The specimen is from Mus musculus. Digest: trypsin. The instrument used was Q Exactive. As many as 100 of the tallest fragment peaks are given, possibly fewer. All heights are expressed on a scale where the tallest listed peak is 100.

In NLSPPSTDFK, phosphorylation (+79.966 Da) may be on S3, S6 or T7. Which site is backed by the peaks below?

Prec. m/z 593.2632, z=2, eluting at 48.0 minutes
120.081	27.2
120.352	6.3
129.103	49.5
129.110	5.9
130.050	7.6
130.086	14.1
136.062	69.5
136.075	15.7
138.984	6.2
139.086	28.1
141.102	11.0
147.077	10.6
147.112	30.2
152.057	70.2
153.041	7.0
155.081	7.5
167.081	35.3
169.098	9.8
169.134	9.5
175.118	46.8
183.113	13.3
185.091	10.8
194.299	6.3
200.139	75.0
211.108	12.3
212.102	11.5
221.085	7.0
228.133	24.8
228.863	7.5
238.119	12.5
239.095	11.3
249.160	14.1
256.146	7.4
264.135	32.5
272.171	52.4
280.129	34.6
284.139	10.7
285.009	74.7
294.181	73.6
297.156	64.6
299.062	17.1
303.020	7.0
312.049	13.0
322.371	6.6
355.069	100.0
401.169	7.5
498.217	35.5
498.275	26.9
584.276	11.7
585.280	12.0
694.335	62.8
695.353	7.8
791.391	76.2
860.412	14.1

The answer is S3, corresponding to NLS(+79.97)PPSTDFK. The fragment evidence, y6 at 694.335 and y7 at 791.391, agrees with S3 but not with S6. The modification must be on S3, not on T7, to fit y6 at 694.335 and y7 at 791.391.

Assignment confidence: 99%
Peak annotations: 791.391 [y7]; 200.139 [a2]; 294.181 [y2]; 297.156 [b3-H3PO4]; 694.335 [y6]; 129.103 [y1-H2O]; 498.217 [internal-PPSTD]; 147.112 [y1]; 120.081 [imm(F)]; 228.133 [b2]; 130.086 [y1-NH3]; 860.412 [y8-H3PO4]; 211.108 [b2-NH3]